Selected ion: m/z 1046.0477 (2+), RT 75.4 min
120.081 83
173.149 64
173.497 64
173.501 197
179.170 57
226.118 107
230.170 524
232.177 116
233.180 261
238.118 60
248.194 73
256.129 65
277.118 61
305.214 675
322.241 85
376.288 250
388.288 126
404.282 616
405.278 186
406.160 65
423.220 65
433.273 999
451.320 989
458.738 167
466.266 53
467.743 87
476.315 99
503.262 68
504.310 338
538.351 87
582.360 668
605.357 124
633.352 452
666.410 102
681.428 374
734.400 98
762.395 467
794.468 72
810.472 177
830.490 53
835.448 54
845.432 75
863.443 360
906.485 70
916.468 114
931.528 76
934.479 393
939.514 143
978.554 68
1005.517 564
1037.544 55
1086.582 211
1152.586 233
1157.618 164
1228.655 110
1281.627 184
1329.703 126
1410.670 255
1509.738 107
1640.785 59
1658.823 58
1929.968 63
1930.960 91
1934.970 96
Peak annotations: 451.32 is y1 | 582.36 is y2 | 681.43 is y3 | 810.47 is y4 | 939.51 is y5 | 1086.58 is y6 | 1157.62 is y7 | 1228.66 is y8 | 1329.70 is y9 | 1658.82 is y12 | 433.27 is b1 | 504.31 is b2 | 633.35 is b3 | 762.40 is b4 | 863.44 is b5 | 934.48 is b6 | 1005.52 is b7 | 1152.59 is b8 | 1281.63 is b9 | 1410.67 is b10 | 1509.74 is b11 | 1640.79 is b12 | 845.43 is b5-H2O | 916.47 is b6-H2O | 405.28 is a1 | 476.32 is a2 | 605.36 is a3 | 734.40 is a4 | 835.45 is a5 | 906.49 is a6 | 1037.54 is prec-NH3++ | 277.12 is FE internal | 406.16 is FEE internal | 120.08 is Imm-F | 305.21 is whole tag
Matches: {"[TMTpro]-QAEETAAFEEVMK[TMTpro]": "almost certain"}
Formula: C79[13C]14H149N17[15N]4O30S | Calculated monoisotopic mass: 2090.0851 Da | Precursor mass error: -2.0 ppm | Backbone bonds with an ion: 12 of 12 | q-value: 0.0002 | Precursor neutral mass: 2090.081 Da | Order taken from the database: none
Likely interfering peptide: [TMTpro]-VPQTFTPASLASGEGNEIVHQQSK[TMTpro] [z=3] - 538.35 is y2 | 666.41 is y3 | 794.47 is y4 | 931.53 is y5 | 978.55 is b6

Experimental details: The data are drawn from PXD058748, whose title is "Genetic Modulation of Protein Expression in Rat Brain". Sample source (organism): Rattus norvegicus. Experimental condition: material: whole brain. Peptides were produced with trypsin as the protease. The instrument in this experiment was Orbitrap Fusion; ions were fragmented by HCD.